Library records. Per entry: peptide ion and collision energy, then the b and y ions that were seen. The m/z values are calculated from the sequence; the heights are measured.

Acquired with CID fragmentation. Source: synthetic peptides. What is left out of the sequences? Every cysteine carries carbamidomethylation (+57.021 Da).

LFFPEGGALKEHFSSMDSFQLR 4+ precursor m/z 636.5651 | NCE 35
261.160 : 193 = b2 | 282.169 : 4 = y4++ | 288.203 : 26 = y2 | 325.685 : 11 = y5++ | 383.198 : 4 = y6++ | 408.228 : 62 = b3 |
416.262 : 39 = y3 | 452.212 : 5 = y11+++ | 491.922 : 18 = b13+++ | 492.234 : 18 = y8++ | 495.226 : 9 = y12+++ | 505.281 : 14 = b4 |
520.933 : 17 = b14+++ | 530.795 : 13 = b10++ | 535.750 : 14 = y9++ | 549.944 : 16 = b15+++ | 563.330 : 47 = y4 | 575.619 : 18 = y14+++ |
593.624 : 37 = b16+++ | 595.316 : 8 = b11++ | 599.298 : 17 = y15+++ | 609.285 : 45 = y10++ | 618.305 : 124 = y16+++ | 634.324 : 1 = b5 |
650.362 : 49 = y5 | 663.846 : 12 = b12++ | 680.327 : 20 = y18+++ | 691.345 : 1 = b6 | 710.000 : 15 = b19+++ | 712.677 : 1000 = y19+++ |
737.380 : 15 = b13++ | 742.335 : 15 = y12++ | 748.366 : 17 = b7 | 752.686 : 12 = b20+++ | 765.389 : 42 = y6 | 780.896 : 8 = b14++ |
790.381 : 12 = b21+++ | 806.383 : 17 = y13++ | 819.404 : 10 = b8 | 824.412 : 23 = b15++ | 862.925 : 17 = y14++ | 889.932 : 26 = b16++ |
896.429 : 8 = y7 | 898.443 : 13 = y15++ | 932.488 : 2 = b9 | 947.446 : 28 = b17++ | 955.465 : 12 = y17++ | 983.461 : 18 = y8 |
990.962 : 34 = b18++ | 1019.986 : 1 = y18++ | 1060.583 : 4 = b10 | 1064.496 : 8 = b19++ | 1068.513 : 8 = y19++ | 1070.494 : 14 = y9 |
1128.525 : 3 = b20++ | 1189.625 : 1 = b11 | 1217.562 : 2 = y10 | 1326.684 : 1 = b12

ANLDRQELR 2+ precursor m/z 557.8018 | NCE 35
175.119 : 103 = y1 | 186.087 : 39 = b2 | 273.156 : 1 = y4++ | 288.203 : 817 = y2 | 299.171 : 9 = b3 | 351.206 : 646 = y5++ |
408.720 : 18 = y6++ | 414.198 : 97 = b4 | 414.204 : 97 = b7++ | 417.246 : 39 = y3 | 465.262 : 24 = y7++ | 470.746 : 5 = b8++ |
522.283 : 18 = y8++ | 545.304 : 98 = y4 | 570.299 : 46 = b5 | 698.358 : 43 = b6 | 701.405 : 10 = y5 | 816.432 : 4 = y6 |
827.401 : 1000 = b7 | 929.516 : 1 = y7 | 940.485 : 181 = b8 | 1043.559 : 1 = y8

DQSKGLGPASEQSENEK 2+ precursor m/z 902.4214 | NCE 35
276.155 : 8 = y2 | 331.125 : 47 = b3 | 390.198 : 83 = y3 | 392.203 : 3 = b8++ | 427.722 : 1 = b9++ | 459.220 : 27 = b4 |
471.238 : 3 = b10++ | 475.707 : 2 = y8++ | 511.225 : 2 = y9++ | 516.241 : 46 = b5 | 519.241 : 30 = y4 | 559.752 : 8 = y10++ |
588.262 : 33 = y11++ | 606.273 : 142 = y5 | 629.325 : 198 = b6 | 643.305 : 2 = b13++ | 644.804 : 7 = y12++ | 673.315 : 13 = y13++ |
686.347 : 91 = b7 | 707.826 : 9 = b14++ | 734.332 : 116 = y6 | 737.363 : 316 = y14++ | 764.847 : 10 = b15++ | 780.879 : 465 = y15++ |
783.400 : 13 = b8 | 829.369 : 47 = b16++ | 844.908 : 704 = y16++ | 854.437 : 68 = b9 | 863.374 : 177 = y7 | 941.469 : 32 = b10 |
950.406 : 243 = y8 | 1021.443 : 39 = y9 | 1070.511 : 87 = b11 | 1118.496 : 557 = y10 | 1175.517 : 1000 = y11 | 1198.570 : 93 = b12 |
1285.602 : 37 = b13 | 1288.602 : 190 = y12 | 1345.623 : 696 = y13 | 1414.645 : 89 = b14 | 1473.718 : 32 = y14 | 1528.687 : 38 = b15 |
1560.750 : 29 = y15 | 1657.730 : 29 = b16

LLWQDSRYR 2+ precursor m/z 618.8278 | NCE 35
175.119 : 73 = y1 | 227.175 : 112 = b2 | 291.161 : 138 = y4++ | 338.182 : 156 = y2 | 348.675 : 49 = y5++ | 413.255 : 315 = b3 |
450.240 : 16 = b7++ | 494.283 : 45 = y3 | 505.744 : 896 = y7++ | 531.772 : 529 = b8++ | 541.313 : 240 = b4 | 562.286 : 384 = y8++ |
581.315 : 1000 = y4 | 656.340 : 230 = b5 | 696.342 : 177 = y5 | 743.372 : 44 = b6 | 824.401 : 59 = y6 | 899.473 : 168 = b7 |
1010.480 : 82 = y7 | 1062.537 : 323 = b8

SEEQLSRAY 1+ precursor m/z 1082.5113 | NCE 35
346.124 : 24 = b3 | 409.219 : 26 = y3 | 474.183 : 48 = b4 | 496.251 : 32 = y4 | 587.267 : 68 = b5 | 609.336 : 46 = y5 |
674.299 : 31 = b6 | 737.394 : 550 = y6 | 830.400 : 538 = b7 | 866.437 : 1000 = y7 | 901.437 : 203 = b8 | 995.479 : 22 = y8

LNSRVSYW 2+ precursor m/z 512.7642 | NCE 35
205.097 : 478 = y1 | 228.134 : 92 = b2 | 236.137 : 4 = b4++ | 315.166 : 15 = b3 | 329.188 : 11 = b6++ | 368.160 : 357 = y2 |
399.201 : 72 = y6++ | 410.719 : 55 = b7++ | 455.193 : 56 = y3 | 456.222 : 35 = y7++ | 471.267 : 68 = b4 | 554.261 : 44 = y4 |
570.336 : 158 = b5 | 657.368 : 385 = b6 | 710.362 : 30 = y5 | 797.394 : 300 = y6 | 820.431 : 1000 = b7 | 911.437 : 63 = y7

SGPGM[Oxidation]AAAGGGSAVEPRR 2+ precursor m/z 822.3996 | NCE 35
299.135 : 12 = b4 | 428.273 : 1000 = y3 | 446.170 : 36 = b5 | 493.262 : 51 = y10++ | 517.208 : 70 = b6 | 557.315 : 48 = y4 |
564.299 : 109 = y12++ | 588.245 : 54 = b7 | 599.818 : 148 = y13++ | 656.384 : 92 = y5 | 659.282 : 46 = b8 | 673.336 : 125 = y14++ |
716.303 : 89 = b9 | 727.421 : 39 = y6 | 750.373 : 136 = y16++ | 773.325 : 364 = b10 | 830.346 : 26 = b11 | 871.474 : 20 = y8 |
917.378 : 41 = b12 | 928.496 : 111 = y9 | 985.517 : 58 = y10 | 988.415 : 25 = b13 | 1056.554 : 129 = y11 | 1087.484 : 34 = b14 |
1127.592 : 91 = y12 | 1198.629 : 204 = y13 | 1216.526 : 571 = b15 | 1345.664 : 9 = y14 | 1402.686 : 37 = y15 | 1469.680 : 102 = b17